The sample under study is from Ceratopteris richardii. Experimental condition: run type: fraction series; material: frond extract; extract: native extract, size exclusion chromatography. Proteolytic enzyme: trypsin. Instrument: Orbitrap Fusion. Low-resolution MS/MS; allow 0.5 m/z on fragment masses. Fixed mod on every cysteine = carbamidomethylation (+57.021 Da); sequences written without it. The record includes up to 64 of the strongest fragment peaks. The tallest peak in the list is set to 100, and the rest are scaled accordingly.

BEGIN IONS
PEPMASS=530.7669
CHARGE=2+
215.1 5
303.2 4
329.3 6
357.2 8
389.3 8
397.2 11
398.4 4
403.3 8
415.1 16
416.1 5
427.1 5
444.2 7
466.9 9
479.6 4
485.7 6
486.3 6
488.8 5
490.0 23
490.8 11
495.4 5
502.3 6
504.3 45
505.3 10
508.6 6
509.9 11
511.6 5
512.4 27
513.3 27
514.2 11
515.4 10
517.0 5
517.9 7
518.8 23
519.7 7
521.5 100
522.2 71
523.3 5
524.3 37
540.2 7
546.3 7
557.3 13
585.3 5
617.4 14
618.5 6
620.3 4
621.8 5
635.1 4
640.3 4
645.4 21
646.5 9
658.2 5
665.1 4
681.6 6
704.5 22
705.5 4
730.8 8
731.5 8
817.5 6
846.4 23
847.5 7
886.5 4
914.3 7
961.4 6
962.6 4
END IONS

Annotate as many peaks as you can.
389.3 -> y3 +TIR, 504.3 -> y4 +D, 617.4 -> y5 +I, 731.5 -> y6 +N, 846.4 -> y7 +D, 961.4 -> y8 +D, 215.1 -> b2 +VD, 444.2 -> b4 +DN, 557.3 -> b5 +I, 886.5 -> b8 +DTI, 486.3 -> y4-H2O, 427.1 -> b4-NH3, 540.2 -> b5-NH3, 521.5 -> precursor-H2O++, 505.3 -> y4 iso1, 618.5 -> y5 iso1, 847.5 -> y7 iso1, 962.6 -> y8 iso1

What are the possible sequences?
VDDNIDTIR (0.99)

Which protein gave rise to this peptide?
UMP-CMP kinase (KP509_26G002000, A0A8T2RK58), residues 230 to 238.